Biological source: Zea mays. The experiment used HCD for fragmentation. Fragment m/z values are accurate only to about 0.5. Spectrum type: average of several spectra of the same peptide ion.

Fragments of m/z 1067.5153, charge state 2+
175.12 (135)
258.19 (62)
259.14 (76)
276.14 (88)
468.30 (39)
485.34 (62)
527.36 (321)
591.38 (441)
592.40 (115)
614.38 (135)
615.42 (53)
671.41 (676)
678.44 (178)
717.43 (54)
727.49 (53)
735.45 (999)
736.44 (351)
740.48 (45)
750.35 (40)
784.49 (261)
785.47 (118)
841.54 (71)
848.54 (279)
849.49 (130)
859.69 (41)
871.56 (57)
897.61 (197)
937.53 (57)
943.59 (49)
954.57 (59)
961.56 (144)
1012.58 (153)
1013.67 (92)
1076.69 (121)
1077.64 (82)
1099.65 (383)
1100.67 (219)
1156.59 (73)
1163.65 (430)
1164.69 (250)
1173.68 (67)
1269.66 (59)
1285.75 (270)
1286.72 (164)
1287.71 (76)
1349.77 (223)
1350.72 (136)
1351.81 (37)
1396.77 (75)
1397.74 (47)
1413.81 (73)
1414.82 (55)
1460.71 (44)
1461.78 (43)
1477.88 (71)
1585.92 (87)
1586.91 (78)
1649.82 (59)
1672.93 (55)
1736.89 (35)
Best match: ILGNSGDQWSDLIGSPM(ox)ATR
How sure: 99%
Calculated monoisotopic mass: 2133.0161 Da
Explained intensity: 59%
Cleavages seen: 13 of 19
Peaks accounted for:
y1: 175.12
y2-H2O: 258.19
y2-NH3: 259.14
y2: 276.14
b5-NH3: 468.30
b5: 485.34
y5: 591.38
y5 iso1: 592.40
y6: 678.44
y7-H2O: 717.43
y7: 735.45
y7 iso1: 736.44
b8: 785.47
y8: 848.54
y8 iso1: 849.49
b9-NH3: 954.57
y9: 961.56
y10: 1076.69
y10 iso1: 1077.64
b11-NH3: 1156.59
y11: 1163.65
y11 iso1: 1164.69
b11: 1173.68
b12-NH3: 1269.66
b12: 1286.72
b12 iso1: 1287.71
y12: 1349.77
y12 iso1: 1350.72
y13-NH3: 1460.71
y13-NH3 iso1: 1461.78
y13: 1477.88
y15: 1649.82
y16: 1736.89